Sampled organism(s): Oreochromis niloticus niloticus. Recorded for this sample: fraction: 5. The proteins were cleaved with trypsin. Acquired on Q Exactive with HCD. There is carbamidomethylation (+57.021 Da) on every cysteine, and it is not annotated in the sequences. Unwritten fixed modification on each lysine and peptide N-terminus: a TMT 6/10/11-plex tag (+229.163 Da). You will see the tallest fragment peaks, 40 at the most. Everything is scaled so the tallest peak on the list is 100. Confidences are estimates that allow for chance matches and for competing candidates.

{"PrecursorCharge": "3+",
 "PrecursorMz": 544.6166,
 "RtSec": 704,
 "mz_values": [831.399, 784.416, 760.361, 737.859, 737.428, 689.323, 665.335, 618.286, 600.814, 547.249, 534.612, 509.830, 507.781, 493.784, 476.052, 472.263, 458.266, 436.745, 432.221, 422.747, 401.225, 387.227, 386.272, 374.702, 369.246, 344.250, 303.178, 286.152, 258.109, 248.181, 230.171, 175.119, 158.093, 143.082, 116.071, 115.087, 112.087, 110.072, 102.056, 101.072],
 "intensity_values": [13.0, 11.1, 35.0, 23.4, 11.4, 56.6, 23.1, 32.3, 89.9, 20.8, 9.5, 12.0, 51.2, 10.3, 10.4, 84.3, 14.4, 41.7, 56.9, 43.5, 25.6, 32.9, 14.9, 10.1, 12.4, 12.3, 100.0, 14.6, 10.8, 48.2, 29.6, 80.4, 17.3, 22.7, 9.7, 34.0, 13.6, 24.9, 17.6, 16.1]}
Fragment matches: y_1 +R = 175.119; y_2 +Q = 303.178; y_3 +E = 432.221; y_4 +D = 547.249; y_5 +A = 618.286; y_6 +A = 689.323; y_7 +A = 760.361; y_8 +A = 831.399; b_1 +R = 386.272; b_6^2 = 401.225; b_7^2 +A = 436.745; b_8^2 +A = 472.263; b_9^2 +A = 507.781; b_11^2 +AD = 600.814; b_12^2 +E = 665.335; y_1-17 = 158.093; y_2-17 = 286.152; b_6-17 = 784.416; int(AA-28) = 115.087; int(AA) = 143.082; int(EQ) = 258.109; immonium Q = 101.072; immonium E = 102.056; immonium R-17 = 112.087; whole tag = 230.171
Proposed peptide: RPSGSSAAAADEQR
Posterior probability: 99%
Runners-up: nothing close
Modified residues: only the fixed ones; Chemical formula: C62[13C]4H111N22[15N]O25; Calculated monoisotopic mass: 1630.8226 Da